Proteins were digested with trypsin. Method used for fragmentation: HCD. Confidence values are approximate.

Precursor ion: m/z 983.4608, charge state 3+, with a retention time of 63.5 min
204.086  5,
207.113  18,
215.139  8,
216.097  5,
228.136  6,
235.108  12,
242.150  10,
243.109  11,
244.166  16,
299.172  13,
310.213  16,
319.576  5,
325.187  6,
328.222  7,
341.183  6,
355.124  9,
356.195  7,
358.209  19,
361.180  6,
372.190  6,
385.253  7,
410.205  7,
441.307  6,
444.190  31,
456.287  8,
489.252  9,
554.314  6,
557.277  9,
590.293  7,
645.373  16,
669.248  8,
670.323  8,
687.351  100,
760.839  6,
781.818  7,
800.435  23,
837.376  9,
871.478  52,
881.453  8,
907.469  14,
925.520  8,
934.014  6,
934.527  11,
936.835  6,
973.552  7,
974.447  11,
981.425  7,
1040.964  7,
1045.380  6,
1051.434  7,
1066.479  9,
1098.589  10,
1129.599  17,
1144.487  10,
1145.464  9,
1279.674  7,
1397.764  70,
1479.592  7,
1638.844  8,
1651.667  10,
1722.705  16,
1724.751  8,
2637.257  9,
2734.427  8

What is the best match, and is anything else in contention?
YAYDSIMHYN(+0.98)GYTAAQNIAIPTMNPK (85%)

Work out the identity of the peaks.
687.351,y6
871.478,y8
444.190,internal PTMN
800.435,y7
358.209,y3
207.113,a2
1722.705,b15
244.166,y2
299.172,internal NIA
235.108,b2
243.109,internal QN
1098.589,y10
1144.487,b9
1651.667,b14
489.252,y4
670.323,y6-NH3
981.425,b8
1479.592,b12
590.293,y5
1279.674,y12-H2O
781.818,b13-H2O(2+)
356.195,internal QNI
341.183,y3-NH3
228.136,internal NI
372.190,internal TAAQ

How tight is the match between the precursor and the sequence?
Calc. m/z 983.4580, error +2.9 ppm.

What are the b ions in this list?
b2, b8, b9, b12, b14 and b15.

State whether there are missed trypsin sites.
There are none.